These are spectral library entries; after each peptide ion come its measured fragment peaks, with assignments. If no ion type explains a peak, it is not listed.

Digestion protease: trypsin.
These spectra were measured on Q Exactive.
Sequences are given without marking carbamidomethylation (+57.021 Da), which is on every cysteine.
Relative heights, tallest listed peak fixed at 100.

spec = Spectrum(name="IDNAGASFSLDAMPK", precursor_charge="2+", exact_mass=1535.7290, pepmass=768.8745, ions=[
    (1123.546,100,"y11"),
    (244.166,95,"y2"),
    (995.491,90,"y9"),
    (343.162,39,"b3"),
    (908.459,39,"y8"),
    (229.119,38,"b2"),
    (761.388,34,"y7"),
    (129.103,31,"y1-18"),
    (201.124,31,"a2"),
    (446.243,27,"y4"),
    (1066.523,26,"y10"),
    (230.078,24,"int(DN)"),
    (147.113,23,"y1"),
    (186.087,21,"int(NA)"),
    (1194.583,20,"y12"),
    (120.081,20,"F immonium"),
    (375.207,19,"y3"),
    (226.155,16,"y2-18"),
    (158.093,15,"int(NA-28)"),
    (414.199,15,"b4"),
    (130.086,13,"y1-17"),
    (235.108,11,"int(SF)"),
    (674.360,9,"y6"),
    (301.115,8,"int(DNA)"),
    (387.189,7,"int(SLDA)"),
    (561.271,6,"y5"),
    (386.203,6,"a4"),
    (358.135,5,"int(DNAG)")
])
Reliability: 99%

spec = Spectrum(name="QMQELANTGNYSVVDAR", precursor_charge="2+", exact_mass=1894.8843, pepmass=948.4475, ions=[
    (246.155,100,"y2"),
    (371.137,43,"b3-17"),
    (1266.604,37,"y12"),
    (258.108,33,"int(QE)"),
    (1195.580,31,"y11"),
    (101.070,28,"a1"),
    (1081.512,22,"y10"),
    (500.182,21,"b4-17"),
    (175.118,19,"y1"),
    (260.105,16,"b2"),
    (242.094,15,"b2-18"),
    (980.468,14,"y9"),
    (499.194,13,"b4-18"),
    (361.182,13,"y3"),
    (370.153,12,"b3-18"),
    (646.351,11,"y6"),
    (1379.671,9,"y13"),
    (388.163,9,"b3"),
    (1508.731,6,"y14"),
    (232.112,6,"a2"),
    (460.249,5,"y4"),
    (1249.572,5,"y12-17"),
    (809.410,5,"y7"),
    (559.316,5,"y5"),
    (136.075,5,"Y immonium"),
    (939.437,5,"parent-18(2+)"),
    (243.079,4,"b2-17"),
    (612.274,4,"b5-18"),
    (517.206,4,"b4")
])
Reliability: 99%

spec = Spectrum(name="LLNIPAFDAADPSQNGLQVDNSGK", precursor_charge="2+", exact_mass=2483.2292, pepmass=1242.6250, ions=[
    (1343.660,100,"y13"),
    (341.219,61,"b3"),
    (227.176,22,"b2"),
    (1326.629,22,"y13-17"),
    (431.193,15,"int(PAFD)"),
    (199.181,11,"a2"),
    (426.307,10,"a4"),
    (1458.688,10,"y14"),
    (1031.506,10,"y10"),
    (200.140,9,"int(LN-28)"),
    (520.236,8,"y5"),
    (619.305,8,"y6"),
    (747.362,8,"y7"),
    (228.134,7,"int(LN)"),
    (573.268,5,"int(PAFDAA)"),
    (730.339,5,"y7-17"),
    (917.466,5,"y9"),
    (502.230,4,"y5-18"),
    (454.302,4,"b4"),
    (1601.764,4,"y16 13C"),
    (2013.915,4,"y20-17"),
    (1441.659,3,"y14-17"),
    (729.352,3,"y7-18"),
    (1600.749,2,"y16"),
    (316.165,2,"int(PAF)"),
    (1529.715,2,"y15"),
    (1142.545,2,"y11-17"),
    (405.211,2,"y4"),
    (1325.633,2,"y13-18"),
    (263.102,1,"int(FD)"),
    (204.134,1,"y2"),
    (291.165,1,"y3"),
    (355.163,1,"int(AADP)")
])
Reliability: 99%